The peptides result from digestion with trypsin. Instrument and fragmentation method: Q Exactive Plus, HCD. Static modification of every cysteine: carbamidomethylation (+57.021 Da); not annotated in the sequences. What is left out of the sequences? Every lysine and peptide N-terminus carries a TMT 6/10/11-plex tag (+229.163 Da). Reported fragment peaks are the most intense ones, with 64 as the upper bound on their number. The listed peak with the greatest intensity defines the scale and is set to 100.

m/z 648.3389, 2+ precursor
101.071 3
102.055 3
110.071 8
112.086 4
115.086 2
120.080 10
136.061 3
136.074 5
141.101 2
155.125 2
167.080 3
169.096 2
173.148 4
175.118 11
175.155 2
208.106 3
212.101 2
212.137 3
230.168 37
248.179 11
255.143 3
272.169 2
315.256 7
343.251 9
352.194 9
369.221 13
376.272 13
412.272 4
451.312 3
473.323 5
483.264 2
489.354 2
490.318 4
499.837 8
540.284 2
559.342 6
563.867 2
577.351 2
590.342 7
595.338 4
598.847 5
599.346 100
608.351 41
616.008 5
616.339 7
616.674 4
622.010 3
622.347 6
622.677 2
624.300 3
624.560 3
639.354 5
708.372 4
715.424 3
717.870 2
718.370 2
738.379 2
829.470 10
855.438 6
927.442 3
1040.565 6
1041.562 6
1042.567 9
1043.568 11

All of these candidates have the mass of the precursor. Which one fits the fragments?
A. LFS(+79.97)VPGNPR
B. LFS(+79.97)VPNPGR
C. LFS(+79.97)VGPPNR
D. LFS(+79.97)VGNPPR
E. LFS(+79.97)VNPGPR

Choice D, LFS(+79.97)VGNPPR. The b and y ion matches total 6 for A, 5 for B, 6 for C, 9 for D and 6 for E.

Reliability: 99%
Fragment annotation:
- y1, 175.118
- y2, 272.169
- y3, 369.221
- y4, 483.264
- y5, 540.284
- y6, 639.354
- b1, 343.251
- b2, 490.318
- b6, 927.442
- y2-NH3, 255.143
- y3-NH3, 352.194
- y7-H3PO4, 708.372
- y8-H3PO4, 855.438
- b3-H3PO4, 559.342
- b4-H2O, 738.379
- b5-H3PO4, 715.424
- b6-H3PO4, 829.470
- a1, 315.256
- precursor-H3PO4 2+, 599.346
- NP internal, 212.101
- imm R-NH3, 112.086
- imm F, 120.080
- whole tag, 230.168